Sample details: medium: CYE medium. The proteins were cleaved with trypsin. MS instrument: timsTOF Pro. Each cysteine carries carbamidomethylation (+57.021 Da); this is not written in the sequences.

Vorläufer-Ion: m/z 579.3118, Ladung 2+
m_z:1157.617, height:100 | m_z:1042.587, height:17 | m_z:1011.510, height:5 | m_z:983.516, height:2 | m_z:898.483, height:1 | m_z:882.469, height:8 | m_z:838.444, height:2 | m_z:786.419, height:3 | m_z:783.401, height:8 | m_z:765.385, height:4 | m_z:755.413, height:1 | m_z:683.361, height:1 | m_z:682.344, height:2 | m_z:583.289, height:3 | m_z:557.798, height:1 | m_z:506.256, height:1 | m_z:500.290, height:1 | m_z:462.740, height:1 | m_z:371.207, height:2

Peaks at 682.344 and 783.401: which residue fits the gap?
Observed 101.057, residue mass 101.048, matched to threonine (T).

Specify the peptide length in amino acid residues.
The peptide is 10 residues long.

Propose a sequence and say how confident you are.
DVRPDVTVEK
Assignment confidence: almost certain

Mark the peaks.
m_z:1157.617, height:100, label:parent | m_z:1042.587, height:17, label:y9 | m_z:1011.510, height:5, label:b9 | m_z:983.516, height:2, label:a9 | m_z:898.483, height:1, label:n/a | m_z:882.469, height:8, label:b8 | m_z:838.444, height:2, label:n/a | m_z:786.419, height:3, label:n/a | m_z:783.401, height:8, label:b7 | m_z:765.385, height:4, label:b7-H2O | m_z:755.413, height:1, label:n/a | m_z:683.361, height:1, label:n/a | m_z:682.344, height:2, label:b6 | m_z:583.289, height:3, label:b5 | m_z:557.798, height:1, label:n/a | m_z:506.256, height:1, label:b9^2 | m_z:500.290, height:1, label:n/a | m_z:462.740, height:1, label:n/a | m_z:371.207, height:2, label:b3

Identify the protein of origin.
Protein involved in gliding motility RemB (SAMN05444388_101257, A0A1M5G520), residues 408 to 417.